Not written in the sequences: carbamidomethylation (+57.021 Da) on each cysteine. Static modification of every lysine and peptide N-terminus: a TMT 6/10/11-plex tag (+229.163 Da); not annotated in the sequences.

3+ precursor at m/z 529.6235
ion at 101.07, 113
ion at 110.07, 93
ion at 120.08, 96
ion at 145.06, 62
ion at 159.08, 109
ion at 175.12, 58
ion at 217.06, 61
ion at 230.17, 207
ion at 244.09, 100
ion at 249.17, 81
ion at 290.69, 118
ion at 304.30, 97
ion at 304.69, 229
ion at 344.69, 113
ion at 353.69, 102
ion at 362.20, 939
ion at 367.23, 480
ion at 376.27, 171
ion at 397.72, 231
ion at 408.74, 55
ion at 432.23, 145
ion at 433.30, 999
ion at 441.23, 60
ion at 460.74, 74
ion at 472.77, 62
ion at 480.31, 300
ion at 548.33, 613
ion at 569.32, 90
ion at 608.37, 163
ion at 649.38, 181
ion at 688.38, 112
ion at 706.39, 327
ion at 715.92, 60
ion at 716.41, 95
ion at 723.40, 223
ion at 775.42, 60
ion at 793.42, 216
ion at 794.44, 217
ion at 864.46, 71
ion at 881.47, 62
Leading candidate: HLQDASGTDGK
Posterior probability: 99%
Next best: nothing close
Chemical formula: C61[13C]8H113N17[15N]2O23
Calculated mass: 1585.8466 Da
Mass error: +1.3 ppm
Intensity explained: 89%
Cleavages seen: 10 of 10
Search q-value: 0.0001
Source protein: Protein GPR108 (Gpr108, Q6P6V6)
Protein's organism: Rattus norvegicus
Assigned peaks: [(376.27, "y1"), (433.30, "y2"), (548.33, "y3"), (649.38, "y4"), (706.39, "y5"), (793.42, "y6"), (864.46, "y7"), (367.23, "b1"), (480.31, "b2"), (608.37, "b3"), (304.69, "b3^2"), (723.40, "b4"), (362.20, "b4^2"), (794.44, "b5"), (397.72, "b5^2"), (881.47, "b6"), (441.23, "b6^2"), (688.38, "y5-18"), (344.69, "y5-18^2"), (775.42, "y6-18"), (353.69, "b4-17^2"), (432.23, "b6-18^2"), (460.74, "b7-18^2"), (145.06, "int. SG"), (159.08, "int. AS"), (244.09, "int. QD"), (101.07, "imm Q"), (110.07, "imm H"), (230.17, "intact tag")]

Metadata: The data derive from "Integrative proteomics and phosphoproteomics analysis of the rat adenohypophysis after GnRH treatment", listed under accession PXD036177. The sample analysed here came from Rattus norvegicus. Sample details: material: adenohypophysis; multiplexed conditions: negative control and GnRH (gonadorelin) treated. The digesting enzyme was trypsin. Fragmentation by HCD; spectra measured on Q Exactive HF.